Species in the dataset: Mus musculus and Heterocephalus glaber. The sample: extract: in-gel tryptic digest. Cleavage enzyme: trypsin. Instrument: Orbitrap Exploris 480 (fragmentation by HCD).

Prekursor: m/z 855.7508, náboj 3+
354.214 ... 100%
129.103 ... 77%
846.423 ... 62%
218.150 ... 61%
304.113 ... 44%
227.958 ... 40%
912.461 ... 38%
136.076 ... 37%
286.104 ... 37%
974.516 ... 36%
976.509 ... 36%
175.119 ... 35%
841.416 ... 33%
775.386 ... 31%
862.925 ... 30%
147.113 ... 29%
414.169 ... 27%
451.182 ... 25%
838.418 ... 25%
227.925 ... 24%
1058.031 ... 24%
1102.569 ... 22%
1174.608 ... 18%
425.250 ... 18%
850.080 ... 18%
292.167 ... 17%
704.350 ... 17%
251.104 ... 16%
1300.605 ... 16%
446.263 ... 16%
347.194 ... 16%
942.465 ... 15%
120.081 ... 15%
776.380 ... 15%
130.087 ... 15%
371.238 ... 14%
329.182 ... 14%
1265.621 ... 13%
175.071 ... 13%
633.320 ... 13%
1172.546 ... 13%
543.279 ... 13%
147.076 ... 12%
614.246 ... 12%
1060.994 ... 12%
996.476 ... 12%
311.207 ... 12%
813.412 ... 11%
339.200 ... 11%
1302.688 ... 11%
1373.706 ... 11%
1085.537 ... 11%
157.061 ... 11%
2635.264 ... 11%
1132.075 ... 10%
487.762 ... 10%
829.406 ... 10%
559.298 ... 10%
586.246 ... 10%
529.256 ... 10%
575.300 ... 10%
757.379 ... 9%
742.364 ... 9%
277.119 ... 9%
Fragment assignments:
147.113: y1 +K
218.150: y2 +A
347.194: y3 +E
446.263: y4 +V
575.300: y5 +E
704.350: y6 +E
775.386: y7 +A
846.423: y8 +A
974.516: y9 +K
487.762: y9++
1102.569: y10 +Q
1265.621: y11 +Y
633.320: y11++
862.925: y15++
912.461: y16++ +V
976.509: y17++ +K
1058.031: y18++ +Y
175.071: b2 +SS
304.113: b3 +E
451.182: b4 +F
614.246: b5 +Y
841.416: b7 +KV
942.465: b8 +T
1172.546: b10 +TE
1300.605: b11 +Q
129.103: y1-H2O
130.087: y1-NH3
329.182: y3-H2O
757.379: y7-H2O
829.406: y8-NH3
1085.537: y10-NH3
543.279: y10-NH3++
157.061: b2-H2O
286.104: b3-H2O
147.076: a2
813.412: a7
850.080: parent-NH3+++
277.119: int EF
292.167: int YK
120.081: F immonium
136.076: Y immonium
Match: SSEFYKVTTEQYQKAAEEVEAK
Estimated confidence: 0.99
PTMs: none
Molecular formula: C113H173N27O41
Theoretical neutral mass: 2564.2282 Da
Matched intensity: 67%
Bonds covered: 19 of 21
Measured neutral mass: 2564.231 Da
Stretches of unproven order: T9-E10